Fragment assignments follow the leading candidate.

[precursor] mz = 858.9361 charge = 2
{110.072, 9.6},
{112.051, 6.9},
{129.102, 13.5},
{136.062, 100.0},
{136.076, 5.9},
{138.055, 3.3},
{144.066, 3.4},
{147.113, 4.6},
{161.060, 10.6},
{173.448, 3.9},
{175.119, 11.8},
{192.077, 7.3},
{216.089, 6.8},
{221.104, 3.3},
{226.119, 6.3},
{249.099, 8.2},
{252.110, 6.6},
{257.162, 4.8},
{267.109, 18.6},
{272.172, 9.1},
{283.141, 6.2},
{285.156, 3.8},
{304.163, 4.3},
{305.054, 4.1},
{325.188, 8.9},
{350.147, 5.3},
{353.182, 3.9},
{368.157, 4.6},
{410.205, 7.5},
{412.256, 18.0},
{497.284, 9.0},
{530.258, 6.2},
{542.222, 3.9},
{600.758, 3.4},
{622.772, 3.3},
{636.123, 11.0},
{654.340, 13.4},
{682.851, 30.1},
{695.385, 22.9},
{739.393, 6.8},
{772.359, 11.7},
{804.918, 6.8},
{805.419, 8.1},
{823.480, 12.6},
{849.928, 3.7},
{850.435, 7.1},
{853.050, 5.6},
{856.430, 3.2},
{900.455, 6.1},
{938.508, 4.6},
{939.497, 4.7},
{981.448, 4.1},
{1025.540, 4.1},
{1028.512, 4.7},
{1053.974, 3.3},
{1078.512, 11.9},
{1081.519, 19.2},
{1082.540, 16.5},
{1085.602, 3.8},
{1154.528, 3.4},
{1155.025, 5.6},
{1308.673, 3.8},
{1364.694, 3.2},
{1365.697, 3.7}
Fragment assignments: {"175.119": "y1", "272.172": "y2", "497.284": "y4", "695.385": "y6", "823.480": "y7", "938.508": "y8", "1025.540": "y9", "654.340": "y12^2+", "1364.694": "y13", "682.851": "y13^2+", "739.393": "y14^2+", "353.182": "b4", "410.205": "b5", "325.188": "a4", "849.928": "precursor-18^2+", "283.141": "GPQ internal", "850.435": "precursor-18^2+ M+1", "1365.697": "y13 M+1"}
Suggested sequence: [-17.0265]-QGAIGPQGSDKPTPQPR, 0.99
Formula: C73H117N23O25
Mass error: -0.8 ppm
Explained intensity: 29%
Bonds covered: 10 of 16
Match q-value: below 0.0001
Neutral mass: 1715.858 Da
Residues the ladder does not order: Q1-A3, P6-G8, P12-T13, P14-Q15

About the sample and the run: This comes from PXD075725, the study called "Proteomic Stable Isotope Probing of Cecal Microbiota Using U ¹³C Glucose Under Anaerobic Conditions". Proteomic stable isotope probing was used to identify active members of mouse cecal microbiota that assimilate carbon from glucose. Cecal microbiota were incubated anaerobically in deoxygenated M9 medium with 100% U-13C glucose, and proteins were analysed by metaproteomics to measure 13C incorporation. Proteins extracted from anaerobic cultures, FASP trypsin digestion (30 kDa filters), desalted; 1 µg peptides on XSelect CSH C18 nanoLC, 90 min gradient, Orbitrap Fusion DDA, HCD MS2 at 30,000 resolution, 5 m/z isolation window. Digest: trypsin. For these measurements the instrument was Orbitrap Fusion Lumos and fragmentation was done by HCD.